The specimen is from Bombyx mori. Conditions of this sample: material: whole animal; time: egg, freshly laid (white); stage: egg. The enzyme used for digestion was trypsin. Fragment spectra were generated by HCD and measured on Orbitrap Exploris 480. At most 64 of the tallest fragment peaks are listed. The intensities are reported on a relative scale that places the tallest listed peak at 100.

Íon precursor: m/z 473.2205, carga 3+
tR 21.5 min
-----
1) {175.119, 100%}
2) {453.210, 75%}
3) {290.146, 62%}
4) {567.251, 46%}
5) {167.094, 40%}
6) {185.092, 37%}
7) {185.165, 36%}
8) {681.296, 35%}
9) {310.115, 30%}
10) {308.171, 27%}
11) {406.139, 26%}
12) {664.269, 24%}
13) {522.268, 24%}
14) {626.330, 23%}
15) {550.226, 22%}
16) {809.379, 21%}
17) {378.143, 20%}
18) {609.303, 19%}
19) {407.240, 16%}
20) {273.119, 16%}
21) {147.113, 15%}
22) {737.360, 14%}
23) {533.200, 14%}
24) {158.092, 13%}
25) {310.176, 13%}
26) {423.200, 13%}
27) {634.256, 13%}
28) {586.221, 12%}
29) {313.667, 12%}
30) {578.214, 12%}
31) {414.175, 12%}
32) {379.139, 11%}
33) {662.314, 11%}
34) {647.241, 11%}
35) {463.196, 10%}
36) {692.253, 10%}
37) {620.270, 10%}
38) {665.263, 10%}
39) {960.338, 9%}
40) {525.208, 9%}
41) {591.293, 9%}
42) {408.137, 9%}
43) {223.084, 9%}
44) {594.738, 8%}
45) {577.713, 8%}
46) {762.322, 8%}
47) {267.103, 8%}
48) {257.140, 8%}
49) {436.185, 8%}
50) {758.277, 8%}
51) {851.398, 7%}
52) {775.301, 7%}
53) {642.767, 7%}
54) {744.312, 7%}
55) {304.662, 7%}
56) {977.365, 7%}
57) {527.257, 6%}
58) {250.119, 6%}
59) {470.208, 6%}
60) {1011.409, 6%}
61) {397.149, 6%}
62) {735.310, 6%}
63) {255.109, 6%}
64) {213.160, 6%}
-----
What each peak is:
ion	m/z
y1-17	158.092
y1	175.119
a2	185.165
b2	213.160
y2-17	273.119
y2	290.146
int. IH(cam)	308.171
int. H(cam)D	310.115
int. H(cam)DS-18	379.139
int. H(cam)DS	397.149
b3	407.240
int. IH(cam)D	423.200
y3-17	436.185
y3	453.210
b4	522.268
int. H(cam)DSQ	525.208
y4-17	550.226
y4	567.251
b5-18	591.293
y9-17^2	594.738
b5	609.303
y5-17	664.269
y5	681.296
b6	737.360
b7	851.398
y8	1011.409
Putative peptide: VIH(cam)DSQNNYDR 0.50 / (cam)-VIHDSQNNYDR 0.35
The site of the modification is ambiguous.
Species: Bombyx mori